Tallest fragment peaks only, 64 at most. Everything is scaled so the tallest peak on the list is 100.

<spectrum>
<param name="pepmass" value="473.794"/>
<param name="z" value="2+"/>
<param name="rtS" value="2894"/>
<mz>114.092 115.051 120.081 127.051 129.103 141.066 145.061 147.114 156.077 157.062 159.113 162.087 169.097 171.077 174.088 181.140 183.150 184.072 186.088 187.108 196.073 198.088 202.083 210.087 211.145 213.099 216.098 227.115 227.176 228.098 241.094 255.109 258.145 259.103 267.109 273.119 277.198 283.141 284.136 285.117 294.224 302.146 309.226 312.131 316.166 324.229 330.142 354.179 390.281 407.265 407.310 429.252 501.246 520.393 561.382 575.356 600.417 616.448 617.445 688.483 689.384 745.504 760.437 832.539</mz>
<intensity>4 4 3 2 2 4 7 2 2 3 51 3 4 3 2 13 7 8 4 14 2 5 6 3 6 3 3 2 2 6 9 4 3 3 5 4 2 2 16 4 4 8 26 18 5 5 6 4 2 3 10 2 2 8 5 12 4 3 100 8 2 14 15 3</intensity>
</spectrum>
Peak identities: y1 (181.14) | y2 (294.22) | y3 (407.31) | y4 (520.39) | y5 (617.45) | y5 2+ (309.23) | y6 (688.48) | y7 (745.50) | y8 (832.54) | b2 (115.05) | b3 (202.08) | b4 (259.10) | b5 (330.14) | y2-NH3 (277.20) | y3-NH3 (390.28) | y5-NH3 (600.42) | b3-H2O (184.07) | b4-H2O (241.09) | b5-H2O (312.13) | a3 (174.09) | a5 (302.15) | internal GS-H2O (127.05) | internal GS (145.06) | internal AP (169.10) | internal PI-CO (183.15) | internal SGA-H2O (198.09) | internal PI (211.15) | internal SGA (216.10) | internal IL (227.18) | internal GSGA (273.12) | internal PIL (324.23)
ID: GGSGAPILLR(+6.02) (secure)
Modified residues: a heavy SILAC label on R10 | Chemical formula: C35[13C]6H73N13O12 | Theoretical neutral mass: 945.5703 Da | Share of listed intensity explained: 60% | Bonds covered: 8 of 9 | Protein's organism: Homo sapiens | Precursor neutral mass: 945.573 Da | Residues whose order the peaks leave open: none

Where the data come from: The sample was prepared from Homo sapiens. Recorded for this sample: strain: MKN-74; material: cells; health: stomach cancer; fraction: fraction 7. The digest was prepared with trypsin. Precursors were fragmented using HCD; instrument: Q Exactive.